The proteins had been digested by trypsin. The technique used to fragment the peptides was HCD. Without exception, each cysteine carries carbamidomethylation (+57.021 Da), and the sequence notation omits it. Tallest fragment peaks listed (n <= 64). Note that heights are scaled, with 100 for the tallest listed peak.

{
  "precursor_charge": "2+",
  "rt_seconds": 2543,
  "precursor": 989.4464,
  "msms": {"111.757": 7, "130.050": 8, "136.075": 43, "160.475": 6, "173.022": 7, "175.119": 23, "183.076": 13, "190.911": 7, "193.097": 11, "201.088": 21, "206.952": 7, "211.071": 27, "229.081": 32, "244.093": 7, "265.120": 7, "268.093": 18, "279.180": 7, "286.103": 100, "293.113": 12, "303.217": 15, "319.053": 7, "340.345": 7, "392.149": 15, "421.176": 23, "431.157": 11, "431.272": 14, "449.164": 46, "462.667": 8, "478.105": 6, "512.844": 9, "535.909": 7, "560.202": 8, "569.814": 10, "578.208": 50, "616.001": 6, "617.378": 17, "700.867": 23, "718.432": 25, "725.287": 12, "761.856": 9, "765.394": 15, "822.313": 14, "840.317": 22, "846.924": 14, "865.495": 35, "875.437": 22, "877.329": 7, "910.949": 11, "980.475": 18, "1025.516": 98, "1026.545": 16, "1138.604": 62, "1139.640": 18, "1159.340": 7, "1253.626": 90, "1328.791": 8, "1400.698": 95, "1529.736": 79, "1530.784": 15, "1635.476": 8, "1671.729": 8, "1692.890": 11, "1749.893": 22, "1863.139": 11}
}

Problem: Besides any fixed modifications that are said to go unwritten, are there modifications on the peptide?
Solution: Yes, this peptide carries acetylation on the N-terminus.

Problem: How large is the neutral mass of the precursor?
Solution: That works out to 1976.878 Da: (m/z − 1.00728) × 2.

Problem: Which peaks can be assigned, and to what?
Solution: 175.119 y1; 303.217 y2; 431.272 y3; 617.378 y5; 718.432 y6; 865.495 y7; 1025.516 y8; 1138.604 y9; 569.814 y9^2+; 1253.626 y10; 1400.698 y11; 700.867 y11^2+; 1529.736 y12; 910.949 y15^2+; 229.081 b2; 286.103 b3; 449.164 b4; 578.208 b5; 725.287 b6; 840.317 b7; 211.071 b2-H2O; 268.093 b3-H2O; 431.157 b4-H2O; 560.202 b5-H2O; 130.050 a1; 201.088 a2; 265.120 internal YE-CO; 293.113 internal YE; 136.075 immonium Y

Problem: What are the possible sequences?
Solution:
#1 (+42.01)-DAGYEFDICFTSVQKR [probable]

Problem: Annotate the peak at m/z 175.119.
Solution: mz=175.119; ion=y1; description=the last residue (R), charge 1+